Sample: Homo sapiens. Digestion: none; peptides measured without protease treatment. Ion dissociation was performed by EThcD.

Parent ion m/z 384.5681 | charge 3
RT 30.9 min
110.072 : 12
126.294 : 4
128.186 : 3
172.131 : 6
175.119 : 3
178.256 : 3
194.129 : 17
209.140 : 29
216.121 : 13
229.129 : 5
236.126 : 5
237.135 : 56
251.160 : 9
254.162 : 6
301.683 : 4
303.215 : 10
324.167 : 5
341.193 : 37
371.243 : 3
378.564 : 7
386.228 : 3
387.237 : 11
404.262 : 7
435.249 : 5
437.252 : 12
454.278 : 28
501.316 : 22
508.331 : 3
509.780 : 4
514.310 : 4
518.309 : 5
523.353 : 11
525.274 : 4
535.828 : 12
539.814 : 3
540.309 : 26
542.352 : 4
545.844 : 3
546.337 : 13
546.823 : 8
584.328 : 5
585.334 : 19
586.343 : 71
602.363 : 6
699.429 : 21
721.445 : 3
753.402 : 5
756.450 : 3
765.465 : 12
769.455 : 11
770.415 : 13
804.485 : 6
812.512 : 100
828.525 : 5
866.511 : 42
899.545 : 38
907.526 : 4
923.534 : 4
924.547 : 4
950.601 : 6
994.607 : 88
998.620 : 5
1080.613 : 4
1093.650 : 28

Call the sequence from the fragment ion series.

The neutral mass is 1150.682 Da for the 3+ precursor at m/z 384.5681.

y series read C-terminus first; origin at water plus a proton (19.018):
y1 175.119: +156.101 = R
y2 303.215: +128.096 = K
y3 404.262: +101.047 = T
y4 501.316: +97.054 = P
y5 602.363: +101.047 = T
y7 828.525: +226.162 = a gap consistent with L/I + L/I
What remains between the final y ion and the whole peptide (MH+)? 323.16 = a stretch of undetermined residues

The b series goes from the N-terminus, and its starting value is a proton (1.007):
b2 237.135: +236.128 = a gap, perhaps H + V
b3 324.167: +87.032 = S
b4 437.252: +113.085 = L/I

Across the two ladders, b 437.252 to the complement of y 602.363: 113.08 = L/I

Partial sequence: [236.128 Da]SLLTPTKR. L is written for L/I.

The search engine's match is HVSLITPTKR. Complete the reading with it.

HV accounts for the 236.128 gap (calc. 236.127).
Peptide mass: 1150.682 Da (calculated).

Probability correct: 99%
Fragment assignments: 175.12 y1, 303.22 y2, 404.26 y3, 501.32 y4, 251.16 y4^2, 602.36 y5, 301.68 y5^2, 828.53 y7, 586.34 z5, 699.43 z6, 812.51 z7, 899.55 z8, 998.62 z9, 237.14 b2, 324.17 b3, 437.25 b4, 254.16 c2, 341.19 c3, 454.28 c4, 765.47 c7, 866.51 c8, 994.61 c9, 387.24 y3-NH3, 585.33 y5-NH3, 209.14 a2, 378.56 precursor-H2O^3, 110.07 immonium H